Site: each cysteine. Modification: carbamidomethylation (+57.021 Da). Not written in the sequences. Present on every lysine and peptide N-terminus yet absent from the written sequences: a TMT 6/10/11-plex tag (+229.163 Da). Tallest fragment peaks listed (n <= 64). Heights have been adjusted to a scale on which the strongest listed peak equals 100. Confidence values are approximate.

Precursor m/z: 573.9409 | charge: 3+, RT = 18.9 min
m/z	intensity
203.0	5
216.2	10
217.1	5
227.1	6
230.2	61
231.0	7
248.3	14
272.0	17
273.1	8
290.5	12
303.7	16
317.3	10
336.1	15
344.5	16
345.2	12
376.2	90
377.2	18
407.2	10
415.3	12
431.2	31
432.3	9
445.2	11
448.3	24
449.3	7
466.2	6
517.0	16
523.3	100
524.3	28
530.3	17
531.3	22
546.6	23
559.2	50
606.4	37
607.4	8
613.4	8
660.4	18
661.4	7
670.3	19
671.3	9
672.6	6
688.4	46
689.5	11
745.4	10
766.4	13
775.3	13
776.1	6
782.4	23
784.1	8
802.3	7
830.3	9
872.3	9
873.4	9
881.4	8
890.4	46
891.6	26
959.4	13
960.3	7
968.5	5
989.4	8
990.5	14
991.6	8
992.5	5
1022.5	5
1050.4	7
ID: SNQESDCM[+15.9949]FK
Certainty: very high
Close rivals: none close
Modifications: oxidation on M8 | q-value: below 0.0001 | Protein match: Glycerol-3-phosphate phosphatase (Pgp, Q8CHP8) | Position in protein: 291-300 | Residues whose order the peaks leave open: none
Matched peaks:
203.0	5	unknown
216.2	10	unknown
217.1	5	unknown
227.1	6	unknown
230.2	61	unknown
231.0	7	unknown
248.3	14	unknown
272.0	17	unknown
273.1	8	unknown
290.5	12	unknown
303.7	16	unknown
317.3	10	b1
336.1	15	unknown
344.5	16	unknown
345.2	12	unknown
376.2	90	y1
377.2	18	y1 isotope
407.2	10	unknown
415.3	12	unknown
431.2	31	b2
432.3	9	b2 isotope
445.2	11	unknown
448.3	24	unknown
449.3	7	unknown
466.2	6	unknown
517.0	16	y6²⁺ or b7-H2O²⁺
523.3	100	y2
524.3	28	y2 isotope
530.3	17	unknown
531.3	22	a3
546.6	23	unknown
559.2	50	b3
606.4	37	unknown
607.4	8	unknown
613.4	8	unknown
660.4	18	unknown
661.4	7	unknown
670.3	19	y3
671.3	9	unknown
672.6	6	b9²⁺
688.4	46	b4
689.5	11	b4 isotope
745.4	10	unknown
766.4	13	unknown
775.3	13	b5
776.1	6	b5 isotope
782.4	23	unknown
784.1	8	unknown
802.3	7	unknown
830.3	9	y4
872.3	9	unknown
873.4	9	unknown
881.4	8	unknown
890.4	46	b6
891.6	26	unknown
959.4	13	unknown
960.3	7	unknown
968.5	5	unknown
989.4	8	unknown
990.5	14	unknown
991.6	8	unknown
992.5	5	unknown
1022.5	5	unknown
1050.4	7	b7

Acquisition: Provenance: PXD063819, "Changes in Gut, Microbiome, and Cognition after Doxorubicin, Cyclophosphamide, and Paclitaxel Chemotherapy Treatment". The sample was taken from Mus musculus. Mice were treated with chemotherapy (doxorubicin, cyclophosphamide and paclitaxel) to relate intestinal inflammation, gut microbiome changes and cognitive changes. Proteins were quantified in one TMT multiplex combining treated and control samples, split into basic-pH super-fractions. Cleaved with trypsin. Mass spectrometer: Orbitrap Eclipse. Low-resolution MS/MS; allow 0.5 m/z on fragment masses.